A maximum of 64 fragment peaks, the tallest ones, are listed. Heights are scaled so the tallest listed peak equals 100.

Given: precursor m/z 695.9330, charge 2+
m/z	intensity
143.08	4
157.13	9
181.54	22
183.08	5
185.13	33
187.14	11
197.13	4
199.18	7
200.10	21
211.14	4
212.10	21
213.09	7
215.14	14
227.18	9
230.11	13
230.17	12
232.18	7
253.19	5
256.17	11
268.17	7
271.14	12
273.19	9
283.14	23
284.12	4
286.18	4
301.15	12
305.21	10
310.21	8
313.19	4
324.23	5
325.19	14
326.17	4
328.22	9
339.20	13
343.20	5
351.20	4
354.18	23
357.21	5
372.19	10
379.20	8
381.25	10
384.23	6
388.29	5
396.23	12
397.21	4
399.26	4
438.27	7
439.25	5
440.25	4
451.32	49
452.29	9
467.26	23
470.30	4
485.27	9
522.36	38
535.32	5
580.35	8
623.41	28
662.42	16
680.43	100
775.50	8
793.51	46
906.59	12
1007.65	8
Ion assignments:
y4: 680.43
y1: 451.32
y5: 793.51
y2: 522.36
b2: 185.13
y3: 623.41
AQT-H2O internal: 283.14
b5-H2O: 467.26
QT-H2O internal: 212.10
AQ internal: 200.10
y4-H2O: 662.42
QTL-H2O internal: 325.19
TL internal: 215.14
QT internal: 230.11
AQT internal: 301.15
y6: 906.59
AAQ internal: 271.14
b3: 256.17
TL-CO internal: 187.14
AAQT internal: 372.19
whole tag: 305.21
b5: 485.27
a2: 157.13
LL internal: 227.18
TLL internal: 328.22
TLL-H2O internal: 310.21
y5-H2O: 775.50
y7: 1007.65
b6-H2O: 580.35
LL-CO internal: 199.18
b4: 384.23
QTL internal: 343.20
AA internal: 143.08
TL-H2O internal: 197.13
Call: IAAQTLLGTAK[TMTpro] 0.99
Elemental formula: C56[13C]7H112N14[15N]2O18 | Mass error: -0.1 ppm | Share of listed intensity explained: 73% | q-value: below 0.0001 | Taxon: Mus musculus | Neutral mass: 1389.851 Da

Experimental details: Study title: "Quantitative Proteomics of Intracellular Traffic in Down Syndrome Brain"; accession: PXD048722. The sample is from Mus musculus. Conditions of this sample: strain: Ts65Dn x B6C3F1 offspring; material: cerebral cortex synaptic fraction; extract: Triton-insoluble synaptic fraction. Protease used: trypsin. Tandem mass spectra were obtained on Orbitrap Fusion.